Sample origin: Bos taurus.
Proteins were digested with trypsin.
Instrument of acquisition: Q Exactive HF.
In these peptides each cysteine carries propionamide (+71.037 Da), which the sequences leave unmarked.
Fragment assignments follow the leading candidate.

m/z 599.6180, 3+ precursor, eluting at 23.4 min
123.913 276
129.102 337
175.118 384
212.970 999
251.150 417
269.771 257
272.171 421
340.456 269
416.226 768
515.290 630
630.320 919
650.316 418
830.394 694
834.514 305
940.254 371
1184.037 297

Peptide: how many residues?
Residues: 17.

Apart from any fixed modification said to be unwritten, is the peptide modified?
No, nothing to report.

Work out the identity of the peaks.
y6 630.320
y4 416.226
y8 830.394
y5 515.290
y2 272.171
b6 650.316
b2 251.150
y1 175.118

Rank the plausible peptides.
HLAAQESTEAEDVGSPR
Match probability: 99%